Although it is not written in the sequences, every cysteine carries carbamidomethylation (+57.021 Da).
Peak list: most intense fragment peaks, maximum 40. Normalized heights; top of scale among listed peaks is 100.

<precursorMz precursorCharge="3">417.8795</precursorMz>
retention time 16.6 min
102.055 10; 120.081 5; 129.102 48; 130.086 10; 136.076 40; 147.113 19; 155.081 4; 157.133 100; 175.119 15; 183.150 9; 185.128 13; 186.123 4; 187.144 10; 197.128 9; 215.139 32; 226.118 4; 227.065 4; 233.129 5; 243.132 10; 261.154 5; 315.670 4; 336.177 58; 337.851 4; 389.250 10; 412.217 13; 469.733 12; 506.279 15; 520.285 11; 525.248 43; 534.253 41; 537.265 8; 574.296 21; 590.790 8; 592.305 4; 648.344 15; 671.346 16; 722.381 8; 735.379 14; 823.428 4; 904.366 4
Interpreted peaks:
m/z 147.113: y1
m/z 261.154: y2
m/z 537.265: y4
m/z 722.381: y6
m/z 823.428: y7
m/z 412.217: y7++
m/z 469.733: y8++
m/z 534.253: y9++
m/z 590.790: y10++
m/z 185.128: b2
m/z 129.102: y1-H2O
m/z 130.086: y1-NH3
m/z 525.248: y9-H2O++
m/z 157.133: a2
m/z 186.123: int(GK)
m/z 215.139: int(IE-CO)
m/z 243.132: int(IE)
m/z 102.055: imm. E
m/z 120.081: imm. F
Ranked matches:
- AIEDTGKEFNK | 99%
Modifications: none; Formula: C54H86N14O20; Calculated mass: 1250.6143 Da; From protein: Apolipophorin (PSYICH_LOCUS3168, A0A9P0CET2); Location: 2454-2464; Neutral mass: 1250.617 Da; Residues whose order the peaks leave open: G6-K7, E8-F9

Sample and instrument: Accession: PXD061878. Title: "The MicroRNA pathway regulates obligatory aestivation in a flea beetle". The analysed material came from Psylliodes chrysocephalus. Recorded for this sample: material: whole body, adult females (pool of 4). Proteolysis was carried out with trypsin. MS/MS on Q Exactive, fragmentation by HCD.